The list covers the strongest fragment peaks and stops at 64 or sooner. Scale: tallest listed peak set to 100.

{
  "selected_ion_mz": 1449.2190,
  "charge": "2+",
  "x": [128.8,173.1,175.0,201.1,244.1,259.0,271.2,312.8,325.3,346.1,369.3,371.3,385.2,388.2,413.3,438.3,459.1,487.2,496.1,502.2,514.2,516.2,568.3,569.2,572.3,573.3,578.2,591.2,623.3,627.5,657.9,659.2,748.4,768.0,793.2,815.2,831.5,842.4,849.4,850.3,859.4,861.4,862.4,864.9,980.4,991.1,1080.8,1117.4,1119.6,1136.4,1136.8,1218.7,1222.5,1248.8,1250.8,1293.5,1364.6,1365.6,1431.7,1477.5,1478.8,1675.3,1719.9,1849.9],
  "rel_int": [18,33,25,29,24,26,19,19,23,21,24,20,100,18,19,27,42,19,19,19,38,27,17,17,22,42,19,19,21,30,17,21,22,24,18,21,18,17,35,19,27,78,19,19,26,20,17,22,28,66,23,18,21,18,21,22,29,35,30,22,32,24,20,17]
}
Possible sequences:
#1 SLEEFKDVTENQINNFQSFLEPLR	very high
Molecular formula: C129H197N33O43
Share of listed intensity explained: 40%
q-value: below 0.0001
Source protein: Glutathione S-transferase-like (Tery_4017, Q10XI9)
Residues: 144-167
Species: Trichodesmium erythraeum
Measured neutral mass: 2896.423 Da
Residues the ladder does not order: S1-L2, F5-D7, V8-E10, N11-I13, F16-Q17, S18-F19, P22-L23
Fragment assignments: 385.2 y3, 861.4 y7, 1136.4 y9, 459.1 b4, 514.2 y4, 849.4 b7, 173.1 a2, 627.5 y5, 1364.6 y11, 201.1 b2, 1119.6 y9-NH3, 175.0 y1, 1250.8 y10, 1719.9 y14, 850.3 b7 isotope, 271.2 y2-NH3, 862.4 y7 isotope, 578.2 a5, 831.5 b7-H2O

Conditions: Sampled organism(s): Trichodesmium erythraeum IMS101. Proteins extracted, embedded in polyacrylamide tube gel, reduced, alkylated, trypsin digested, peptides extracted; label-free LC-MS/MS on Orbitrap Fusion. The sample: strain: IMS101. For digestion, trypsin was used. The measurements were made on Orbitrap Fusion. MS2 resolution: low (0.5 m/z tolerance).